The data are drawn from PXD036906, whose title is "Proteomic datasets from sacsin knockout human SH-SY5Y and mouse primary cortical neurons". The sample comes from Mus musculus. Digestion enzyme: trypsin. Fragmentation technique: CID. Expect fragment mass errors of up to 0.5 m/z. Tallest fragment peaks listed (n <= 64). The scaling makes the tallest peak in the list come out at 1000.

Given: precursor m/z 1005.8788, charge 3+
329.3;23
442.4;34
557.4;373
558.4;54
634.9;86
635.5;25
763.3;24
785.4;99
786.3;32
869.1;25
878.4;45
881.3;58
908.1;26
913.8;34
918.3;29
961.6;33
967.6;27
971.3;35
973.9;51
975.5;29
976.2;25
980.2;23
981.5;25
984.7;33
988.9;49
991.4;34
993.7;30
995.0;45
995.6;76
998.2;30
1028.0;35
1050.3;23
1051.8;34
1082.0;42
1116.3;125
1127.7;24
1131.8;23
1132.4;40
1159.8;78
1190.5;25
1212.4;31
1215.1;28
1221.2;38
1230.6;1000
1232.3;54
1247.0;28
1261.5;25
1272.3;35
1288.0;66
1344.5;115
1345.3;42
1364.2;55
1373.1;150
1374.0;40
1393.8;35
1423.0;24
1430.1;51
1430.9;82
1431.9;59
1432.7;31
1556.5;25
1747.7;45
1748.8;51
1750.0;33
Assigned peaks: 785.4 (y7) | 1190.5 (y10 +YLE) | 1261.5 (y11 +A) | 1747.7 (y16) | 1230.6 (y21(2+)) | 1344.5 (y23(2+) +ID) | 329.3 (b1 +(+229.16)-V) | 442.4 (b2 +I) | 557.4 (b3 +D) | 634.9 (b8(2+)) | 913.8 (b14(2+)) | 995.0 (b15(2+) +Y) | 1051.8 (b16(2+) +L) | 1116.3 (b17(2+) +E) | 1159.8 (b18(2+) +S) | 1373.1 (b22(2+)) | 558.4 (b3 isotope) | 786.3 (y7 isotope) | 1748.8 (y16 isotope)
What it could be:
- (+229.16)-VIDPVTGK(+229.16)PC(+57.02)AGTAYLESPLSEPR - almost certain
Modifications: a TMT 6/10/11-plex tag on the N-terminus, a TMT 6/10/11-plex tag on K8 and carbamidomethylation on C10
Formula: C128[13C]8H221N31[15N]2O41S
Bond coverage: 11 of 23
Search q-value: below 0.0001
From protein: Small ribosomal subunit protein uS17m (Mrps17, Q9CQE3)
Taxon: Mus musculus
Measured neutral mass: 3014.615 Da
Order taken from the database: P4-K8, P9-T13, P19-E22, P23-R24